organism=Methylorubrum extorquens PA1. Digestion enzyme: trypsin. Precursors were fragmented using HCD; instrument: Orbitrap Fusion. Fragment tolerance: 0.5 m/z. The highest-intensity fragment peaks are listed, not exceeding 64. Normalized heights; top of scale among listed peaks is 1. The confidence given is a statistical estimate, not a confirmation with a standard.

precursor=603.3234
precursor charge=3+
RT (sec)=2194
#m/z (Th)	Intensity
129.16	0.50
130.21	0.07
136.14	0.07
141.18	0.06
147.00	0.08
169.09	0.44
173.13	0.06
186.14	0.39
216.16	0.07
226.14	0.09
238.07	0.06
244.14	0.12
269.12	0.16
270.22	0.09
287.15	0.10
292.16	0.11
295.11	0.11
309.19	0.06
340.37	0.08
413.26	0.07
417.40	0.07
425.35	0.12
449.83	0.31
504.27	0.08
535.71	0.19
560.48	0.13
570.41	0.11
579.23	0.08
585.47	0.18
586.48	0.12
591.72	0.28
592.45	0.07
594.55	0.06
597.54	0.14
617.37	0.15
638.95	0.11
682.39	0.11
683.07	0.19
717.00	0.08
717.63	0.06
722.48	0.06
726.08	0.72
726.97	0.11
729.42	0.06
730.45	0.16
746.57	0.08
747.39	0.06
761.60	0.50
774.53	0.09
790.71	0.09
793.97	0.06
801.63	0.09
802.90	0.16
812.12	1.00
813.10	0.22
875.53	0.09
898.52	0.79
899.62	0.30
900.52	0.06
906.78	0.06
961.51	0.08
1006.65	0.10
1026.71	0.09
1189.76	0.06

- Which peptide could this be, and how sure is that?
  GQTASSSYKPALLSNGVK (confidence 99%)

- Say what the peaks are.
  y16++ = 812.12; y9 = 898.52; y14++ = 726.08; y15++ = 761.60; y1-H2O = 129.16; b2-NH3 = 169.09; b2 = 186.14; y9++ = 449.83; y9 M+1 = 899.62; b3-H2O = 269.12; y7 = 730.45; y16-H2O++ = 802.90; y6 = 617.37; precursor-H2O+++ = 597.54; y13++ = 682.39; y12++ = 638.95; b3 = 287.15; y8 = 801.63; y10 = 1026.71; y5 or b10++ = 504.27; y1 = 147.00; y14-H2O++ = 717.00; Imm-Y = 136.14; y4 = 417.40; y11 = 1189.76; y6++ = 309.19

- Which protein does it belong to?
  Elongation factor P (efp, B7KT38), residues 143 to 160.

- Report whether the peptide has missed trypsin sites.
  No, none.

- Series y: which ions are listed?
  y1, y4, y6, y7, y8, y9, y10, y11, y12, y13, y14, y15 and y16.